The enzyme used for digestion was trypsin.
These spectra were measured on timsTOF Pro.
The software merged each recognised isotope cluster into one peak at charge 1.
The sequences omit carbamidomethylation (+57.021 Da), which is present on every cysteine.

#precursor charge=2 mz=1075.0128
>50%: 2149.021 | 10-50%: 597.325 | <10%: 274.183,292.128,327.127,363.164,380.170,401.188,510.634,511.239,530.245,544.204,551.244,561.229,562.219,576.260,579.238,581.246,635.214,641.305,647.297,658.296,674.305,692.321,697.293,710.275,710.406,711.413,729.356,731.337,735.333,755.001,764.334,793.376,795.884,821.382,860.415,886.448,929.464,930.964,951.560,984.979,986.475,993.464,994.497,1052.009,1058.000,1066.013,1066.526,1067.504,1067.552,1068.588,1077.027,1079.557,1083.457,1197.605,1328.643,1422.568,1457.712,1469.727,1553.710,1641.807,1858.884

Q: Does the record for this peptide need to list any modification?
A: No.

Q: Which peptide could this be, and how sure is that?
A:
- YQSEAIEMMDQIIHWVR, probability 99%

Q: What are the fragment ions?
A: 274.183 is y2, 292.128 is b2, 551.244 is a5, 561.229 is b5-H2O, 562.219 is b5-NH3, 579.238 is b5, 597.325 is y4, 674.305 is b6-H2O, 692.321 is b6, 710.406 is y5, 729.356 is y11^2, 821.382 is b7, 929.464 is y15^2, 951.560 is y7, 984.979 is y16-NH3^2, 993.464 is y16^2, 1066.013 is parent-H2O^2, 1083.457 is b9, 1197.605 is y9, 1328.643 is y10, 1422.568 is b12-NH3, 1457.712 is y11, 1641.807 is y13, 2149.021 is parent

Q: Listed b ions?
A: b2, b5, b6, b7 and b9.

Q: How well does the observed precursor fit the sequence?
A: m/z calculated: 1075.0139. Resulting error: -1.0 ppm.